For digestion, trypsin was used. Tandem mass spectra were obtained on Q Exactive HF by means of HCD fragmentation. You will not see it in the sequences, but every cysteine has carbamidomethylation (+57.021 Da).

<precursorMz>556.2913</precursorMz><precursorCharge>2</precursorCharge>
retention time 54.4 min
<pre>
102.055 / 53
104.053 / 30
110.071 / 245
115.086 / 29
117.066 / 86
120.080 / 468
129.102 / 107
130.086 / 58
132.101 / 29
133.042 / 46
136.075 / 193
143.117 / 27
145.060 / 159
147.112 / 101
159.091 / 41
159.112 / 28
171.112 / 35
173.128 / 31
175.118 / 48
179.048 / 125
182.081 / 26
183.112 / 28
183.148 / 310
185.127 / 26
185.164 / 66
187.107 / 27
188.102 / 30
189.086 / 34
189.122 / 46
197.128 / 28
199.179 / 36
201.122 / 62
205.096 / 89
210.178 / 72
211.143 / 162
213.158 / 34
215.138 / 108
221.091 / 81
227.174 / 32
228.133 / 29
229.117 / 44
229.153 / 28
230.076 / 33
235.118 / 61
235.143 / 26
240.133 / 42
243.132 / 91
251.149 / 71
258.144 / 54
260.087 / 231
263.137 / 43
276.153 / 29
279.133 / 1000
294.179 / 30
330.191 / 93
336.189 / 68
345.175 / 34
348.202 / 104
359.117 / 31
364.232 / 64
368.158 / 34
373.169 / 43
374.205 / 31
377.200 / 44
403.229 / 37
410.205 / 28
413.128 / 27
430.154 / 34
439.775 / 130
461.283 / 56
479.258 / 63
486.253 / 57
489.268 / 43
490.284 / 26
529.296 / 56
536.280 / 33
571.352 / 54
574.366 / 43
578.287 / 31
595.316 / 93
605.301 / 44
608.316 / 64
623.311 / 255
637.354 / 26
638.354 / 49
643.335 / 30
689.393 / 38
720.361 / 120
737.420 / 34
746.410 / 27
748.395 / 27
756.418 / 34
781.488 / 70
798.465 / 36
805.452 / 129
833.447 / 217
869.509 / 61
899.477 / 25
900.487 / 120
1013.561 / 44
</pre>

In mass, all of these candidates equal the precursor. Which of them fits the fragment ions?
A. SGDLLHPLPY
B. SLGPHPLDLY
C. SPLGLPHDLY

A, that is, SGDLLHPLPY. Number of matched b and y ions: 10 for A, 3 for B and 1 for C.

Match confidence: 99%
Matched peaks:
imm H	110.07
a2	117.07
imm Y	136.08
b2	145.06
y1	182.08
b3	260.09
y2	279.13
a4	345.18
internal LHP	348.20
internal LLH	364.23
b4	373.17
y3-18	374.21
internal LLHP	461.28
internal DLLH	479.26
b5	486.25
y4	489.27
a6	595.32
b6-18	605.30
b6	623.31
b7	720.36
a8	805.45
b8	833.45